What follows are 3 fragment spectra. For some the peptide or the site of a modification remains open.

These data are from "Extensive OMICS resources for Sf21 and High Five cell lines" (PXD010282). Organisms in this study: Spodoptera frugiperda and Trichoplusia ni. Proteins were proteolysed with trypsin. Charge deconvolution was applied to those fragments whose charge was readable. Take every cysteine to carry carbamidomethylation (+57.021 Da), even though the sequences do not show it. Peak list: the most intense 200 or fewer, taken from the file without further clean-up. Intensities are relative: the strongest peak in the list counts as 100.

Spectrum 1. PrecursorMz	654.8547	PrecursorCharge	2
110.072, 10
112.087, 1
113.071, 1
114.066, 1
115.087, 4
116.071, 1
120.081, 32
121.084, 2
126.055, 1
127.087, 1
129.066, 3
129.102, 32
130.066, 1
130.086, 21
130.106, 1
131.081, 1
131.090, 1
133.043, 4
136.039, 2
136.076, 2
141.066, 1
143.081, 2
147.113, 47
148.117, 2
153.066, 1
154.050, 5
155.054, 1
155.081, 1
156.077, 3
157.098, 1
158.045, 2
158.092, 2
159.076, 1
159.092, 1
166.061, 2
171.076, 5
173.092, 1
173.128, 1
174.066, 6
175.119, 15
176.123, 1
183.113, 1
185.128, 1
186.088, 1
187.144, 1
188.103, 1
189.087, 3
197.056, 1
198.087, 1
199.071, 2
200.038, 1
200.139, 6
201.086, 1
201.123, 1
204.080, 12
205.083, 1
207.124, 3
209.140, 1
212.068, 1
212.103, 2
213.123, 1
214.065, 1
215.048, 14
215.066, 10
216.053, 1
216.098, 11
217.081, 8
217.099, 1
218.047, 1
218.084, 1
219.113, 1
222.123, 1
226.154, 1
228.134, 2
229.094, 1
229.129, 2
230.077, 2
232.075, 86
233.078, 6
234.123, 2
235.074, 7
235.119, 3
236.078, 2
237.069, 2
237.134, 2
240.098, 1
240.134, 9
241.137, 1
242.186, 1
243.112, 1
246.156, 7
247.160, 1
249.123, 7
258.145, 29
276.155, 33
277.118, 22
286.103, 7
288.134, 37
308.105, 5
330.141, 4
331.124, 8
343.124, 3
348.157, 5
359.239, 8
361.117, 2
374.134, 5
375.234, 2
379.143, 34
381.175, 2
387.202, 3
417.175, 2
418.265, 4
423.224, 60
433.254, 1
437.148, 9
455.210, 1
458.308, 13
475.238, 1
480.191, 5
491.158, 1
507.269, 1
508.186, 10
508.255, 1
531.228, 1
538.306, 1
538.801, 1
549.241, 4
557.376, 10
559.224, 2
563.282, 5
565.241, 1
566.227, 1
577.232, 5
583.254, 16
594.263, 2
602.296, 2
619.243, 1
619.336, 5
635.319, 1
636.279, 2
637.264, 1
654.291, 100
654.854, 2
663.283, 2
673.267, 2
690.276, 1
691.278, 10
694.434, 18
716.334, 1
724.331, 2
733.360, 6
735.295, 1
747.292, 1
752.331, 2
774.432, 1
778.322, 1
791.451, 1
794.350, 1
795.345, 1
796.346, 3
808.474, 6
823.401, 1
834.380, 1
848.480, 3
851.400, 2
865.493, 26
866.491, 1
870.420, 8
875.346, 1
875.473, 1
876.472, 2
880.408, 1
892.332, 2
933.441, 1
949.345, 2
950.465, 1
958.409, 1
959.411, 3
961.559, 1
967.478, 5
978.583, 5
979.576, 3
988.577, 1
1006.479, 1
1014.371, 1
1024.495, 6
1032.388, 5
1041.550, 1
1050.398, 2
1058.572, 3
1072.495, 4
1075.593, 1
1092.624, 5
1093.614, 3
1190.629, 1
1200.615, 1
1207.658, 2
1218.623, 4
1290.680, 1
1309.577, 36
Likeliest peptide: TN[Deamidated]NLGNHVVIAR (confidence 65%) or TNN[Deamidated]LGNHVVIAR (confidence 35%)
Too few site-determining ions to place the modification firmly.
Explained peaks (best match):
- 110.072: immonium H
- 112.087: immonium R-NH3
- 158.092: y1-NH3
- 175.119: y1
- 176.123: y1 M+1
- 189.087: a2
- 199.071: b2-H2O
- 217.081: b2
- 218.084: b2 M+1
- 229.129: y2-NH3
- 246.156: y2
- 247.160: y2 M+1
- 331.124: b3
- 359.239: y3
- 433.254: y8++
- 458.308: y4
- 538.306: y10-NH3++
- 557.376: y5
- 654.854: parent++
- 694.434: y6
- 752.331: b7
- 791.451: y7-NH3
- 808.474: y7
- 823.401: a8
- 834.380: b8-NH3
- 848.480: y8-NH3
- 851.400: b8
- 865.493: y8
- 866.491: y8 M+1
- 933.441: b9-NH3
- 950.465: b9
- 961.559: y9-NH3
- 978.583: y9
- 1075.593: y10-NH3
- 1092.624: y10
- 1190.629: y11-NH3
- 1207.658: y11

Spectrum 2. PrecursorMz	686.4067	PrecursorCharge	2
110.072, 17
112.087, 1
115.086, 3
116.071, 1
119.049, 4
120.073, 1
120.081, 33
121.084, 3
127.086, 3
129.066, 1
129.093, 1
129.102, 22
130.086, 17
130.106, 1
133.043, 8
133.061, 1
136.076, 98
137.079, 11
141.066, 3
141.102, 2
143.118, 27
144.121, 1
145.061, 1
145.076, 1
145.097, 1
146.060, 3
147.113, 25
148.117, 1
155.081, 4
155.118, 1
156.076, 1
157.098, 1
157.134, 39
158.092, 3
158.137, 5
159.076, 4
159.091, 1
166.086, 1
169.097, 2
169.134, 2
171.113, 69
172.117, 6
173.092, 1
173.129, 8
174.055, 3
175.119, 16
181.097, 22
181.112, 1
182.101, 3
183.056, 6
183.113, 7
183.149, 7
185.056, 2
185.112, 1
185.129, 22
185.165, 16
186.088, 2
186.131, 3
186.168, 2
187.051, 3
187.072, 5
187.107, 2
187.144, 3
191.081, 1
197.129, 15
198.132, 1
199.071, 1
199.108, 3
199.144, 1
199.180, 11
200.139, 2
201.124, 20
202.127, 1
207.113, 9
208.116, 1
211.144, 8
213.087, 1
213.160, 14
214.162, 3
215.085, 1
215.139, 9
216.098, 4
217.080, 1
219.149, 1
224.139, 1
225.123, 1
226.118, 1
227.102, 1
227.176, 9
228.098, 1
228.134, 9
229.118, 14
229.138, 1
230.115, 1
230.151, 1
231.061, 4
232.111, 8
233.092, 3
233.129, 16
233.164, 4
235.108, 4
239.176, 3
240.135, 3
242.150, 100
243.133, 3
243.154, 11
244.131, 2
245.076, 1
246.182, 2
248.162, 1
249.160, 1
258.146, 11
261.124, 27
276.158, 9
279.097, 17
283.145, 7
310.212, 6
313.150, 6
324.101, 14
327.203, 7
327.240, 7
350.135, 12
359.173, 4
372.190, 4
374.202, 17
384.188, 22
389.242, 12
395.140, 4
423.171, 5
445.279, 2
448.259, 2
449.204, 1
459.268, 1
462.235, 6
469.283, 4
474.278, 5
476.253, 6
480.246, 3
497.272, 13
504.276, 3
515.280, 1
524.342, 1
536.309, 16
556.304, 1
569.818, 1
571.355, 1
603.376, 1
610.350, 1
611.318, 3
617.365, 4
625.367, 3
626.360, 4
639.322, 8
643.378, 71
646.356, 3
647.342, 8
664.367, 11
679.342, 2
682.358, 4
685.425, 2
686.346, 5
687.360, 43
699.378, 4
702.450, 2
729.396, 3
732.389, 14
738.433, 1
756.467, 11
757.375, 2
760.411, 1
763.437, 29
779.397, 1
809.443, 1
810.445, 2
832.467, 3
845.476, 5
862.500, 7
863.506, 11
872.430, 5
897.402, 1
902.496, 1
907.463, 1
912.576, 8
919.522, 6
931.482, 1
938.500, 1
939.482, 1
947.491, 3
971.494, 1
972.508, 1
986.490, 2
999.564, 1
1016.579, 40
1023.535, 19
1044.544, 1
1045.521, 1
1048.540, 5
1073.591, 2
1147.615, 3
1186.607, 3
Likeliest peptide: GIAIPYIPTNALK at M+1 (confidence 99%)
Modifications: none
Explained peaks:
- 129.102: y1-H2O
- 130.086: y1-NH3
- 130.106: y1-H2O M+1
- 136.076: immonium Y
- 137.079: immonium Y M+1
- 143.118: a2
- 144.121: a2 M+1
- 147.113: y1
- 148.117: y1 M+1
- 171.113: b2
- 172.117: b2 M+1
- 224.139: b3-H2O
- 242.150: b3
- 243.154: b3 M+1
- 313.150: int(PTN)
- 384.188: int(PTNA)
- 445.279: y4
- 497.272: int(PTNAL)
- 625.367: y6-H2O
- 643.378: y6
- 756.467: y7
- 902.496: y8-NH3
- 919.522: y8
- 1016.579: y9

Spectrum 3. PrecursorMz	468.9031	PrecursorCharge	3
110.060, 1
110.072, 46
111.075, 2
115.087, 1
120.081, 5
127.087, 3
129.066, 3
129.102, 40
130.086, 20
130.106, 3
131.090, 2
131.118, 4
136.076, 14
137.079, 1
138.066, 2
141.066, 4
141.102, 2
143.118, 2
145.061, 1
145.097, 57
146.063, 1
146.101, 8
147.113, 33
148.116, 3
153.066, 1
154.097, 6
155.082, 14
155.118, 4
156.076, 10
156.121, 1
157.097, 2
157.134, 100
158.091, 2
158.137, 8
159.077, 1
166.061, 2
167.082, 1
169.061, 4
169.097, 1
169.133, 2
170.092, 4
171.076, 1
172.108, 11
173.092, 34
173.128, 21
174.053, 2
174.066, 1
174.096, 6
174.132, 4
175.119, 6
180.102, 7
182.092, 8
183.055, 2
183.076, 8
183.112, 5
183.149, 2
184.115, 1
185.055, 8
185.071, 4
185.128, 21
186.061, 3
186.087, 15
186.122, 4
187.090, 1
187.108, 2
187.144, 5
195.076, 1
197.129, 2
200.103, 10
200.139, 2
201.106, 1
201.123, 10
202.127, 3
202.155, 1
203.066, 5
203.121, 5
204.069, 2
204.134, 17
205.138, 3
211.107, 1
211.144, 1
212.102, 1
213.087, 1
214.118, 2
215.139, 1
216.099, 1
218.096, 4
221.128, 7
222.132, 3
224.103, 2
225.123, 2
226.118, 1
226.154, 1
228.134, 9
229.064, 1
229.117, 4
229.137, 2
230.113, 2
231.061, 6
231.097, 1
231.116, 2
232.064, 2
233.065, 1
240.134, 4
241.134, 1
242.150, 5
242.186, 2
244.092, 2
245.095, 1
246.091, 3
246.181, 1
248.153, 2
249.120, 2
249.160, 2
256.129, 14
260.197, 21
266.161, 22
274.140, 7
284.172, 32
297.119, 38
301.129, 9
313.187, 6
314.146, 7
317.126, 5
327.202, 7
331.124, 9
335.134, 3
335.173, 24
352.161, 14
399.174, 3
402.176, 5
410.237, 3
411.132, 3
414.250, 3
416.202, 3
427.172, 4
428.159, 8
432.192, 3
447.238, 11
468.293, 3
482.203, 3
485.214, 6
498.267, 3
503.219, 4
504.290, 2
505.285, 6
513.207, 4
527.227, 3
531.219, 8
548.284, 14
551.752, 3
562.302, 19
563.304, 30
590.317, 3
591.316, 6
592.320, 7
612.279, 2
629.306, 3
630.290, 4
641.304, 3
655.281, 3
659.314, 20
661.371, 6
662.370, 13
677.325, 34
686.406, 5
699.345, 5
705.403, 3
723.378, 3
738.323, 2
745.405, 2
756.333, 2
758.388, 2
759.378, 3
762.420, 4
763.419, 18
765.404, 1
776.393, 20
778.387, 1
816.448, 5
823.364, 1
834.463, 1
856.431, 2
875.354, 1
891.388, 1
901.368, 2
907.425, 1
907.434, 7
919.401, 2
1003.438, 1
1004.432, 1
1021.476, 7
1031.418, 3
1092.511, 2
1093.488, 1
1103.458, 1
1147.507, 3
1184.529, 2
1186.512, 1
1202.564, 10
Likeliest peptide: ALQANMVETYHK (confidence 99%)
Modifications: none
Mass error: +0.5 ppm
Organism: Spodoptera frugiperda
Termini: one end was not made by the enzyme
Explained peaks:
- 110.072: immonium H
- 111.075: immonium H M+1
- 129.102: y1-H2O
- 130.086: y1-NH3
- 130.106: y1-H2O M+1
- 131.090: y1-NH3 M+1
- 136.076: immonium Y
- 137.079: immonium Y M+1
- 147.113: y1
- 148.116: y1 M+1
- 157.134: a2
- 158.137: a2 M+1
- 185.128: b2
- 266.161: y2-H2O
- 284.172: y2
- 313.187: b3
- 314.146: int(QAN)
- 317.126: int(ANM)
- 402.176: int(TYH)
- 447.238: y3
- 498.267: b5
- 531.219: int(ETYH)
- 548.284: y4
- 612.279: b6-NH3
- 629.306: b6
- 659.314: y5-H2O
- 677.325: y5
- 758.388: y6-H2O
- 776.393: y6
- 907.434: y7
- 1021.476: y8
- 1092.511: y9
- 1202.564: y10-H2O